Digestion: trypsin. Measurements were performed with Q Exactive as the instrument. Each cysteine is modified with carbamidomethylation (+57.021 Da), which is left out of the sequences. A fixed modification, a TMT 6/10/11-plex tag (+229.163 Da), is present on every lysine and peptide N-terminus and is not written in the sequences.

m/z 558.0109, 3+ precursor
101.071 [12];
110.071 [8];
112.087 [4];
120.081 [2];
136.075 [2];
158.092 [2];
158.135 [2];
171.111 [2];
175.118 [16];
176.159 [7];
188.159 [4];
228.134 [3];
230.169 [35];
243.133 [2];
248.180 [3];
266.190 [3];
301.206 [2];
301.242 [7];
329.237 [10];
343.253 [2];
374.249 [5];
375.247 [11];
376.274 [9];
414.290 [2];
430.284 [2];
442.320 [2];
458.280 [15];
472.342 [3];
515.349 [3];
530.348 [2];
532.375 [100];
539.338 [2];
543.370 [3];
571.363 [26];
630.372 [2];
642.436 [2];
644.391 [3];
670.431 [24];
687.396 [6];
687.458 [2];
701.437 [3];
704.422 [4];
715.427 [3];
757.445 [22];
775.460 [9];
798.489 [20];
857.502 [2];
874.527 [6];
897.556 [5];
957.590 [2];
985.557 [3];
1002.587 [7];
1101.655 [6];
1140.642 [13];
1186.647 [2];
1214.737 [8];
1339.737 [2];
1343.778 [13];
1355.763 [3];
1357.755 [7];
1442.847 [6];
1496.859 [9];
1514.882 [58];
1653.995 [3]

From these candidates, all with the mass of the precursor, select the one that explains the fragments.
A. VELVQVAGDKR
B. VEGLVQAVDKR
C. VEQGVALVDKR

A
Matched b and y ions by option: 16 for A, 7 for B and 8 for C.

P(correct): 99%
Annotated peaks: y2 532.375; intact tag 230.169; b3 571.363; b4 670.431; y5-H2O 757.445; b5 798.489; y1 175.118; b2 458.280; b9 1140.642; y10 1343.778; immonium Q 101.071; b1 329.237; y5 775.460; y9 1214.737; a1 301.242; y7 1002.587; y8 1101.655; y4-NH3 687.396; y6 874.527; b6 897.556; immonium R-NH3 112.087; y4 704.422; y2-NH3 515.349; internal VQ 228.134; y7-NH3 985.557; a3 543.370; y6-NH3 857.502; internal EL 243.133; internal VA 171.111; a2 430.284; y3-NH3 630.372; y1-NH3 158.092; a4 642.436